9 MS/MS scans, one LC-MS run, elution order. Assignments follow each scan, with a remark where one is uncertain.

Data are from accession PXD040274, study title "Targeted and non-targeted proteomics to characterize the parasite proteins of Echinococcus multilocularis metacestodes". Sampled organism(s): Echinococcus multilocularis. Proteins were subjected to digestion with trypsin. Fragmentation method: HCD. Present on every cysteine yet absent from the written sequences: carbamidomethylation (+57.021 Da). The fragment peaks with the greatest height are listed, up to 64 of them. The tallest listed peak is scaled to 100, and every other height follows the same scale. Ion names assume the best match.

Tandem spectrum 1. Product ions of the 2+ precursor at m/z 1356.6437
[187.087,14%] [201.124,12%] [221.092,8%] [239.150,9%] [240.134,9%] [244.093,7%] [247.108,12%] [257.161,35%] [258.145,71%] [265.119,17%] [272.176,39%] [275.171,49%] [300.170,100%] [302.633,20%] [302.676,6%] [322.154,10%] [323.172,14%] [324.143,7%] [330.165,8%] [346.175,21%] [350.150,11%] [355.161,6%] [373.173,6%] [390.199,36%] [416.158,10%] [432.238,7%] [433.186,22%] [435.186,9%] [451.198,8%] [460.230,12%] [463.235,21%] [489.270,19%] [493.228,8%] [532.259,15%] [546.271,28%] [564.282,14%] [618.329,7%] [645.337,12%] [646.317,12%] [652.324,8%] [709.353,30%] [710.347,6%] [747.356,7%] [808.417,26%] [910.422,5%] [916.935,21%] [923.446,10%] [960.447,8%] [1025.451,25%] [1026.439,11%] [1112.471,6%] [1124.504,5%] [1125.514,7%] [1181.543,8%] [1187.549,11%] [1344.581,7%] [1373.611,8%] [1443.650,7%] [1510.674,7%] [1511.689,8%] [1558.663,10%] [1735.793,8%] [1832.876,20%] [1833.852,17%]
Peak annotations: 275.171 [y2 +QK], 390.199 [y3 +D], 489.270 [y4 +V], 652.324 [y5 +Y], 709.353 [y6 +G], 808.417 [y7 +V], 923.446 [y8 +D], 1187.549 [y10 +TY], 1373.611 [y11 +W], 1510.674 [y12 +H], 1735.793 [y14 +PQ], 1832.876 [y15 +P], 916.935 [y15^2], 960.447 [y16^2 +S], 300.170 [b2 +IW], 463.235 [b3 +Y], 564.282 [b4 +T], 257.161 [y2-18], 258.145 [y2-17], 373.173 [y3-17], 546.271 [b4-18], 645.337 [b5-18], 272.176 [a2], 201.124 [TV internal], 221.092 [GY internal], 244.093 [DQ internal], 247.108 [YT-18 internal], 265.119 [YT internal], 322.154 [WY-28 internal], 323.172 [PPQ internal], 324.143 [HW internal], 330.165 [TVE internal], 350.150 [WY internal], 433.186 [WYT-18 internal], 435.186 [YDVG internal], 451.198 [WYT internal], 460.230 [PPQH internal], 493.228 [YTVE internal], 747.356 [PPQHWT internal], 1511.689 [y12 13C]
Candidate peptides: {"IWYTVESPPQHWTYDVGYVDQK picked at isotope +1": "99%"}
Modifications: none; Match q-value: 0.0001

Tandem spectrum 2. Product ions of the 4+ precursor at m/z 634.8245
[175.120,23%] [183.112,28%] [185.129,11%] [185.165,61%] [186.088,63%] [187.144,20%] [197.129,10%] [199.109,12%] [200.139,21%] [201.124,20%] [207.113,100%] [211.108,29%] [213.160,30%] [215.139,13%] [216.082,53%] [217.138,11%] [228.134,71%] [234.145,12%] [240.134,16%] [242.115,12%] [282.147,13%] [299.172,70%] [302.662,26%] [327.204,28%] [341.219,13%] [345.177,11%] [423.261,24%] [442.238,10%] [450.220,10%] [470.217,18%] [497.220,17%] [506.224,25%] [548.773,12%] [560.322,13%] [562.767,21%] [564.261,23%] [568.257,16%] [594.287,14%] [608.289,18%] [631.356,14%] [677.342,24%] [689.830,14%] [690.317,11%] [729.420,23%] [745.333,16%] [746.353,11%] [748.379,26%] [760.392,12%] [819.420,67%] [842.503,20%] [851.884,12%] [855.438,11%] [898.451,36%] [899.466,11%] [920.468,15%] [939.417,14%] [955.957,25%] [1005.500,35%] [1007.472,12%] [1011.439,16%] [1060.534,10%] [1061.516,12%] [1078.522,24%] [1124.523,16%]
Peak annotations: 423.261 [y3 +YLK], 560.322 [y4 +H], 631.356 [y5 +A], 760.392 [y6 +E], 819.420 [y12^2], 955.957 [y15^2 +DSA], 1005.500 [y16^2 +V], 186.088 [b2 +NA], 299.172 [b3 +I], 898.451 [b9], 1060.534 [y17-18^2], 282.147 [b3-17], 327.204 [VQV internal], 341.219 [IVQ internal]
Candidate peptides: {"NAIVQVDSAPFRQWYEAHYLK picked at isotope +1": "55%", "NAIVQ(+0.98)VDSAPFRQWYEAHYLK": "35%"}

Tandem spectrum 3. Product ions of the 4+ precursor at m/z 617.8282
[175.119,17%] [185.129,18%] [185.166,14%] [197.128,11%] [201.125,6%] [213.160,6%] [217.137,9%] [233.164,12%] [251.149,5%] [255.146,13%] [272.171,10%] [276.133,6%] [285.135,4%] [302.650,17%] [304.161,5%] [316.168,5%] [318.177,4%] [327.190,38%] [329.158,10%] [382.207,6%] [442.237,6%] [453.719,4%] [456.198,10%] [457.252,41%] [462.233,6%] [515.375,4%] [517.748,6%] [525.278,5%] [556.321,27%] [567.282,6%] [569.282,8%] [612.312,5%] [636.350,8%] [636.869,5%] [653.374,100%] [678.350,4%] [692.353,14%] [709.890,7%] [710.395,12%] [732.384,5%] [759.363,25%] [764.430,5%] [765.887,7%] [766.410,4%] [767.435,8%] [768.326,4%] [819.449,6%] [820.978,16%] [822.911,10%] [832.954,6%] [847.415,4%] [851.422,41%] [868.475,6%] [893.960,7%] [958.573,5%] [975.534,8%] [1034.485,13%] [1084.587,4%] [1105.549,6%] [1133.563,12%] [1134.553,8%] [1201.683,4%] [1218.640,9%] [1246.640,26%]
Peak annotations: 175.119 [y1 +R], 272.171 [y2 +P], 457.252 [y4 +GQ], 556.321 [y5 +V], 653.374 [y6 +P], 327.190 [y6^2], 1084.587 [y10], 329.158 [b3 +RGD], 442.237 [b4 +I], 759.363 [b7 +TSE], 453.719 [b8^2 +F], 1034.485 [b9 +Q], 517.748 [b9^2], 1133.563 [b10 +V], 567.282 [b10^2], 1246.640 [b11 +L], 692.353 [b12^2 +H], 765.887 [b13^2 +F], 822.911 [b14^2 +N], 851.422 [b15^2 +G], 255.146 [y2-17], 636.350 [y6-17], 525.278 [b5-18], 612.312 [b6-18], 1218.640 [a11], 185.166 [VL-28 internal], 197.128 [PV internal], 213.160 [VL internal], 251.149 [LH internal], 276.133 [FQ internal], 285.135 [HF internal], 382.207 [NGLP internal], 456.198 [HFNG internal]
Candidate peptides: {"RGDITSEFQVLHFNGLPVGQPR picked at isotope +1": "99%"}
Modifications: none; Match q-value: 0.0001

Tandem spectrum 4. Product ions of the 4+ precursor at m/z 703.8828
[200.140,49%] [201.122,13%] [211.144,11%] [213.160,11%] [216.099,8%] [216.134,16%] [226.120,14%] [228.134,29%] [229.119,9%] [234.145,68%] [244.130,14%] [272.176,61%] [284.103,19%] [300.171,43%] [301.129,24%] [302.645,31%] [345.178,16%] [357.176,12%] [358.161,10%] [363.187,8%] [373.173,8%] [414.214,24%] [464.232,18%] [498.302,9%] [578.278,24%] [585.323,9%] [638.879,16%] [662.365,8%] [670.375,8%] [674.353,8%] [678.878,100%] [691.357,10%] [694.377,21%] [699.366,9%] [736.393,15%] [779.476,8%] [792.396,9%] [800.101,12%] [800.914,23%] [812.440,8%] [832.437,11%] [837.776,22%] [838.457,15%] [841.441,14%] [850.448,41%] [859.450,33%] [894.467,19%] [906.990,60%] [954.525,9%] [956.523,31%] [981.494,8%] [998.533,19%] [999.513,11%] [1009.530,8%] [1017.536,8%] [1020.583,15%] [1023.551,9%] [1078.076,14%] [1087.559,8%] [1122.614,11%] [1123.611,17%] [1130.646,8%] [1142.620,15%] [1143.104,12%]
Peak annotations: 234.145 [y2 +SK], 363.187 [y3 +E], 464.232 [y4 +T], 578.278 [y5 +N], 691.357 [y6 +I], 859.450 [y8 +PA], 1087.559 [y10 +VE], 678.878 [y12^2 +LR], 736.393 [y13^2 +D], 800.914 [y14^2 +E], 850.448 [y15^2 +V], 906.990 [y16^2 +L], 956.523 [y17^2 +V], 1020.583 [y18^2 +K], 1078.076 [y19^2 +D], 1142.620 [y20^2 +E], 837.776 [y22^3 +NL], 300.171 [b2 +IW], 414.214 [b3 +N], 998.533 [b8], 670.375 [b11^2 +LVE], 216.134 [y2-18], 345.178 [y3-18], 841.441 [y8-18], 792.396 [y14-17^2], 981.494 [b8-17], 272.176 [a2], 200.140 [NL-28 internal], 201.122 [VE-28 internal], 213.160 [VL internal], 216.099 [NT internal], 228.134 [NL internal], 229.119 [VE internal], 244.130 [DK internal], 301.129 [WN internal], 357.176 [NLE internal], 358.161 [LED internal], 373.173 [EDK internal], 498.302 [LRVE internal]
Candidate peptides: {"IWNLEDKVLVEDLRVEPAINTESK picked at isotope +2": "99%"}
Modifications: none; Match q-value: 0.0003

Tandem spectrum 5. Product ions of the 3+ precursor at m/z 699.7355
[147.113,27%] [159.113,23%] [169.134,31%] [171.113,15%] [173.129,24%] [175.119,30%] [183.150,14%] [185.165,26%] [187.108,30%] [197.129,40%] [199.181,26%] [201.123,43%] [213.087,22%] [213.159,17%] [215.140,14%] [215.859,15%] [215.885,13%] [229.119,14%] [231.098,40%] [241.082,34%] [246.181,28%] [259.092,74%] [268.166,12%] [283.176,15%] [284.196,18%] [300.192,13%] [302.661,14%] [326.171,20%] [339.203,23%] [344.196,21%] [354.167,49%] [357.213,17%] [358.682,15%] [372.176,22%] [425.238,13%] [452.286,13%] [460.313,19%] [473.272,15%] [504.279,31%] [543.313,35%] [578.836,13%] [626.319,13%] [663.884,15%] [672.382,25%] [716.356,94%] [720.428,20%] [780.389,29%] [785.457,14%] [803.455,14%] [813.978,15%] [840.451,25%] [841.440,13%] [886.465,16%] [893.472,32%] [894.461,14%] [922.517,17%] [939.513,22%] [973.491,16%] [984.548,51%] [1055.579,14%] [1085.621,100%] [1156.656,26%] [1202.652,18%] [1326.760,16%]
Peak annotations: 147.113 [y1 +K], 246.181 [y2 +V], 460.313 [y4 +TI], 803.455 [y7 +DID], 1085.621 [y10 +PGK], 543.313 [y10^2], 1156.656 [y11 +A], 578.836 [y11^2], 1326.760 [y13 +GL], 663.884 [y13^2], 720.428 [y14^2 +L], 259.092 [b2 +EE], 372.176 [b3 +L], 241.082 [b2-18], 354.167 [b3-18], 922.517 [b9-18], 231.098 [a2], 283.176 [PGK internal], 284.196 [LGL internal], 300.192 [LVS internal], 339.203 [GLAP internal], 357.213 [KDI internal], 626.319 [PGKDID internal]
Candidate peptides: {"EELVSVLGLAPGKDIDTIVK picked at isotope +1": "99%"}
Modifications: none; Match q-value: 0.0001

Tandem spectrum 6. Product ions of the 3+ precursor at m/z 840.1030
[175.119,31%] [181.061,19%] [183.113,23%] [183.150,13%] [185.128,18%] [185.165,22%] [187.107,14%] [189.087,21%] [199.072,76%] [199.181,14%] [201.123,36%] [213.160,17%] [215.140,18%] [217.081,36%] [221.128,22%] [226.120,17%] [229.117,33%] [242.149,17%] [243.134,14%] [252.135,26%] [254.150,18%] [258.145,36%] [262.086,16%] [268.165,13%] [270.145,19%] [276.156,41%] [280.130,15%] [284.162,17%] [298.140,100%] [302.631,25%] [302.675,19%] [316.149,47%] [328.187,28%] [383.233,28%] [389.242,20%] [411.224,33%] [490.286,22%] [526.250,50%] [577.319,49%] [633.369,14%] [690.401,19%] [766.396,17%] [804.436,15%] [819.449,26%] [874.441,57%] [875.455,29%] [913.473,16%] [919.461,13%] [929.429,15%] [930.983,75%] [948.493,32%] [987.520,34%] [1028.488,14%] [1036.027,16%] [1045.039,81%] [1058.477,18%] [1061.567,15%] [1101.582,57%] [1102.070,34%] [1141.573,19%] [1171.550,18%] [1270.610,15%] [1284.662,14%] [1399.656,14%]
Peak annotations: 276.156 [y2 +EK], 389.242 [y3 +I], 490.286 [y4 +T], 577.319 [y5 +S], 690.401 [y6 +I], 819.449 [y7 +E], 948.493 [y8 +E], 1061.567 [y9 +I], 766.396 [y13^2], 874.441 [y15^2 +SE], 930.983 [y16^2 +I], 987.520 [y17^2 +I], 1045.039 [y18^2 +D], 1101.582 [y19^2 +I], 217.081 [b2 +ES], 316.149 [b3 +V], 258.145 [y2-18], 1036.027 [y18-18^2], 199.072 [b2-18], 298.140 [b3-18], 411.224 [b4-18], 526.250 [b5-18], 189.087 [a2], 183.113 [IS-18 internal], 185.128 [AI internal], 185.165 [VI-28 internal], 187.107 [SV internal], 201.123 [IS internal], 213.160 [VI internal], 215.140 [TI internal], 229.117 [ID internal], 243.134 [IE internal], 328.187 [VID internal]
Candidate peptides: {"ESVIDIISERDQAIEEISTIEK picked at isotope +1": "99%"}
Modifications: none; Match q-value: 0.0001

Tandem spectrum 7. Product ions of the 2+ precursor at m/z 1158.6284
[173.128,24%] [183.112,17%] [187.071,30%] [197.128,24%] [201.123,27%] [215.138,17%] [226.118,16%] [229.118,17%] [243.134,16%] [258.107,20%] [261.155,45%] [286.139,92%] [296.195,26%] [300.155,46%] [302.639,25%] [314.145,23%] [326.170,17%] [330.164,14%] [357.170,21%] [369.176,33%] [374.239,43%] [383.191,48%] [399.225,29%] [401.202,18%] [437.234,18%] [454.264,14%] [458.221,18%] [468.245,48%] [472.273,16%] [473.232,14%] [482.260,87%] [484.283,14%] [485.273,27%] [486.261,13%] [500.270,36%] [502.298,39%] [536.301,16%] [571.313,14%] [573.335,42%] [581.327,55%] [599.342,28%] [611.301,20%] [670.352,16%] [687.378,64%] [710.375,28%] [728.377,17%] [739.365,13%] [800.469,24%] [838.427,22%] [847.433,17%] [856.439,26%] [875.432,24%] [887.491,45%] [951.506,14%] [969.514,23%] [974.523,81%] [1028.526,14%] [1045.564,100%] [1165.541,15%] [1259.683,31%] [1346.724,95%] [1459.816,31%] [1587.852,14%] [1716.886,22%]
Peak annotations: 261.155 [y2 +NK], 374.239 [y3 +L], 502.298 [y4 +Q], 573.335 [y5 +A], 687.378 [y6 +N], 800.469 [y7 +L], 887.491 [y8 +S], 974.523 [y9 +S], 1045.564 [y10 +A], 1259.683 [y12 +TL], 1346.724 [y13 +S], 1459.816 [y14 +I], 1587.852 [y15 +Q], 1716.886 [y16 +E], 286.139 [b3 +VGE], 399.225 [b4 +L], 500.270 [b5 +T], 599.342 [b6 +V], 728.377 [b7 +E], 856.439 [b8 +Q], 969.514 [b9 +I], 484.283 [y4-18], 485.273 [y4-17], 670.352 [y6-17], 1028.526 [y10-17], 571.313 [y11-17^2], 482.260 [b5-18], 581.327 [b6-18], 710.375 [b7-18], 838.427 [b8-18], 951.506 [b9-18], 472.273 [a5], 173.128 [TV-28 internal], 183.112 [TV-18 internal], 187.071 [GE internal], 197.128 [LT-18 internal], 201.123 [TV internal], 215.138 [LT internal], 229.118 [VE internal], 243.134 [EL internal], 258.107 [EQ internal], 300.155 [GEL internal], 314.145 [NAQ internal], 330.164 [TVE internal], 401.202 [GELT internal], 458.221 [TVEQ internal]
Candidate peptides: {"VGELTVEQISTLASSLNAQLNK picked at isotope +1": "99%"}
Modifications: none; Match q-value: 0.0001

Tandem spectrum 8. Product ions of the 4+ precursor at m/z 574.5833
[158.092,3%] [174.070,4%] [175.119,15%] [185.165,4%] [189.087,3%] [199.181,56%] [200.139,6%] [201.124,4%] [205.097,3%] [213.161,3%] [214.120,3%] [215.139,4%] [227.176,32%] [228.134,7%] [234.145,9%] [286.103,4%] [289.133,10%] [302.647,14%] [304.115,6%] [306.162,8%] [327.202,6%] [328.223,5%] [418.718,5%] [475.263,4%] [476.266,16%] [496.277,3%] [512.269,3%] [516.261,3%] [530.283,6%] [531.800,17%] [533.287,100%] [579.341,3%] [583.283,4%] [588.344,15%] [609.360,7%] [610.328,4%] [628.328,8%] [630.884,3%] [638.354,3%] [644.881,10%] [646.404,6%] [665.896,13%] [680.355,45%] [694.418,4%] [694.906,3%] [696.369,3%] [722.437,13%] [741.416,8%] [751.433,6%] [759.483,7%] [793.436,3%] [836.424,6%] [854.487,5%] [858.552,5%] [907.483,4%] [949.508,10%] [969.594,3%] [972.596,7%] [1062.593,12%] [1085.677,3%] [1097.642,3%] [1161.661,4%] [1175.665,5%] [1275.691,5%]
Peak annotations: 175.119 [y1 +R], 306.162 [y2 +M], 476.266 [y4 +GI], 533.287 [y5 +G], 680.355 [y6 +F], 793.436 [y7 +I], 907.483 [y8 +N], 227.176 [b2 +LI], 328.223 [b3 +T], 530.283 [b5 +SD], 496.277 [b9^2], 1062.593 [b10 +A], 531.800 [b10^2], 588.344 [b11^2 +I], 644.881 [b12^2 +L], 694.418 [b13^2 +V], 751.433 [b14^2 +N], 158.092 [y1-17], 289.133 [y2-17], 516.261 [y5-17], 512.269 [b5-18], 579.341 [b11-18^2], 199.181 [a2], 185.165 [LV-28 internal], 189.087 [TS internal], 200.139 [NI-28 internal], 205.097 [FG internal], 213.161 [LV internal], 214.120 [VN internal], 215.139 [IT internal], 228.134 [NI internal], 286.103 [TSD-18 internal], 304.115 [TSD internal], 327.202 [LVN internal], 646.404 [PKVHAI internal]
Candidate peptides: {"LITSDPKVHAILVNIFGGIMR picked at isotope +1": "99%"}
Modifications: none; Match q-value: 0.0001

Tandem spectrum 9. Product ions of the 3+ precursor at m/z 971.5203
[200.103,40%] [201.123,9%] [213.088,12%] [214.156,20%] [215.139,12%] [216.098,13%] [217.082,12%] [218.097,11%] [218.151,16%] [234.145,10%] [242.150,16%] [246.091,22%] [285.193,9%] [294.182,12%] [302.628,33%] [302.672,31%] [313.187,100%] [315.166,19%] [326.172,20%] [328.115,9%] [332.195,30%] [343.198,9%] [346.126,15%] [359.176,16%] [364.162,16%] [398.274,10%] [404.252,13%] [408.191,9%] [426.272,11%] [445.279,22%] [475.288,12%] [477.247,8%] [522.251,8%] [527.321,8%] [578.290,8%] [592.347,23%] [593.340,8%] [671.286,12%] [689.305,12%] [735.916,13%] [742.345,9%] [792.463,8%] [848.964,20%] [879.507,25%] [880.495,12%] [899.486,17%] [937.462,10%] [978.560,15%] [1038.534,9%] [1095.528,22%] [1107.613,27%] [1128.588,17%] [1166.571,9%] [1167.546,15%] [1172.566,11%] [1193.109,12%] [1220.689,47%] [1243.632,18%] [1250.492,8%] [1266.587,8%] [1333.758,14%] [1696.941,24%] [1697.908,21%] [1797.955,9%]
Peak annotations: 218.151 [y2 +AK], 332.195 [y3 +N], 445.279 [y4 +L], 592.347 [y5 +F], 792.463 [y7 +SL], 879.507 [y8 +S], 978.560 [y9 +V], 1107.613 [y10 +E], 1220.689 [y11 +I], 1333.758 [y12 +I], 735.916 [y13^2 +H], 1696.941 [y15 +PE], 848.964 [y15^2], 1797.955 [y16 +T], 899.486 [y16^2], 1128.588 [y20^2], 1193.109 [y21^2 +E], 1243.632 [y22^2 +T], 313.187 [b3 +LAQ], 426.272 [b4 +L], 527.321 [b5 +T], 201.123 [y2-17], 315.166 [y3-17], 1095.528 [b20-17^2], 285.193 [a3], 398.274 [a4], 200.103 [AQ internal], 214.156 [QL-28 internal], 215.139 [LT internal], 217.082 [ES internal], 242.150 [QL internal], 328.115 [ESE-18 internal], 343.198 [QLT internal], 346.126 [ESE internal], 364.162 [PEH internal], 477.247 [PEHI internal]
Candidate peptides: {"LAQLTESEEITPEHIIEVSSLFLNAK picked at isotope +1": "99%"}
Modifications: none; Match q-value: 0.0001